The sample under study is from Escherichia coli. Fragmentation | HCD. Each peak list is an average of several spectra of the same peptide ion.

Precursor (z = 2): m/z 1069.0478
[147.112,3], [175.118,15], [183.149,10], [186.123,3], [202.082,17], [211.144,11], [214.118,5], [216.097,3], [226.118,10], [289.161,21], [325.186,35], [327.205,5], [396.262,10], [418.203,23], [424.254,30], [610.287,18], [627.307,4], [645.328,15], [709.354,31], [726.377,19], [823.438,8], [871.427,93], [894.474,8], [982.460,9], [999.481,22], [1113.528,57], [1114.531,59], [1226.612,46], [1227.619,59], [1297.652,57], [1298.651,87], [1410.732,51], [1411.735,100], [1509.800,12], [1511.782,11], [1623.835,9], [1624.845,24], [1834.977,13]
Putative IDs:
#1 SNTPLN(deam)VLALNQPENIENR 65%
#2 SNTPLNVLALN(deam)QPENIENR 35%
Taxon: Escherichia coli
Peak assignments for the first candidate: 175.118 [y1 +R], 289.161 [y2 +N], 418.203 [y3 +E], 645.328 [y5 +NI], 871.427 [y7 +PE], 999.481 [y8 +Q], 1113.528 [y9 +N], 1226.612 [y10 +L], 1297.652 [y11 +A], 1410.732 [y12 +L], 1509.800 [y13 +V], 1624.845 [y14 +N(deam)], 1834.977 [y16 +PL], 202.082 [b2 +SN], 982.460 [y8-NH3], 610.287 [b6-H2O], 709.354 [b7-H2O], 183.149 [internal-PL-CO], 211.144 [internal-PL], 216.097 [internal-NT], 226.118 [internal-QP], 1114.531 [y9 iso1], 1227.619 [y10 iso1], 1298.651 [y11 iso1]